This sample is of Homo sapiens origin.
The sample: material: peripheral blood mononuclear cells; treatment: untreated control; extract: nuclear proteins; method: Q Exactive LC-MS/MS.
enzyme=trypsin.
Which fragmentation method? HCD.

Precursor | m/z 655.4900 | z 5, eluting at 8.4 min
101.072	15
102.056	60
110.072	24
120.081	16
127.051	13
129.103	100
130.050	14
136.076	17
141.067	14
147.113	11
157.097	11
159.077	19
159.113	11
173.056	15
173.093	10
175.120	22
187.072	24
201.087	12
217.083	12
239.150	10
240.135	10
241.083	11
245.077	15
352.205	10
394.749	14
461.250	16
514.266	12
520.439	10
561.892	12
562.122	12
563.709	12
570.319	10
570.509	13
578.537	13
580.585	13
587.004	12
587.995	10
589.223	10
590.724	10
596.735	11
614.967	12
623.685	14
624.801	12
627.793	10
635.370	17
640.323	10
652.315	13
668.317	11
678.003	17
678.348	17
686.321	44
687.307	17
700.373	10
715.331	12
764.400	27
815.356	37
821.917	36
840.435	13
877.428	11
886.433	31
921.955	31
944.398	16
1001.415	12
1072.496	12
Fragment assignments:
- y1, 175.120
- y4, 461.250
- y13²⁺, 764.400
- y14²⁺, 821.917
- y15²⁺, 886.433
- y16²⁺, 921.955
- y16³⁺, 614.967
- y19²⁺, 1072.496
- y19³⁺, 715.331
- b4, 514.266
- b6, 686.321
- b7, 815.356
- b8, 944.398
- b9, 1001.415
- y15-H2O²⁺, 877.428
- b2-NH3, 239.150
- immonium Q, 101.072
- immonium E, 102.056
Shortlist:
* VREEGDEEGEGDEAEDEEQRGPELKQASR: fairly high
Monoisotopic mass: 3272.4301 Da
Matched intensity: 38%
Cleavages seen: 12 of 28
Protein: Transcription elongation factor SPT6 (SUPT6H, Q7KZ85)
Residues: 492-520
Order not shown by the fragments: V1-E4, G5-D6, G11-E13, E17-K25, Q26-S28